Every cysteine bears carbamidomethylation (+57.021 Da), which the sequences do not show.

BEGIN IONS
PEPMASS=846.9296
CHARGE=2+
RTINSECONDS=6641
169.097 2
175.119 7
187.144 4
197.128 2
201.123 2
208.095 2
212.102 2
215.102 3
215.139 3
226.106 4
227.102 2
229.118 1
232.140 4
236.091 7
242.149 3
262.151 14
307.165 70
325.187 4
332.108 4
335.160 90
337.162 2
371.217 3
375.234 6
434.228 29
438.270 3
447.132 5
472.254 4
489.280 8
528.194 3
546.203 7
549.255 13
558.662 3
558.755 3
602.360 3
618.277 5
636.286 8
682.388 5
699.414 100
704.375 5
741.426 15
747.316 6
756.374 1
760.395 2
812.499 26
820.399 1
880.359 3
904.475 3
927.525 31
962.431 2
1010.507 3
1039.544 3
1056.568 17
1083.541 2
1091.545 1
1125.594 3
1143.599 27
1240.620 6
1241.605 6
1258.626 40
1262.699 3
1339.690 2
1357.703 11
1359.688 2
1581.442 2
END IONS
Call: (+42.01)-HGVVDSEDLPLNISR (prob. 0.99)
Elemental formula: C72H117N21O26
Theoretical neutral mass: 1691.8479 Da
Mass error: -1.9 ppm
Intensity explained: 51%
Cleavages seen: 12 of 14
Organism: Homo sapiens
Observed mass: 1691.845 Da
Marked peaks:
y1	175.119
int IS	201.123
int VD	215.102
int DL	229.118
y2	262.151
int PLN	325.187
int DSE	332.108
y3	375.234
int LPLN	438.270
y4-NH3	472.254
y4	489.280
y5	602.360
y6-NH3	682.388
y6	699.414
y7	812.499
y8	927.525
y9-NH3	1039.544
y9	1056.568
y10-H2O	1125.594
y10	1143.599
y11-H2O	1240.620
y11-NH3	1241.605
y11	1258.626
y12-H2O	1339.690
y12	1357.703

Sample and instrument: The analysed material came from Homo sapiens. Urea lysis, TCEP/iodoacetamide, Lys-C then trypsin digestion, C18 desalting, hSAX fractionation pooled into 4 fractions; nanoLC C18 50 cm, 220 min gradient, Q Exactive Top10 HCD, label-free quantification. Acquired with HCD fragmentation.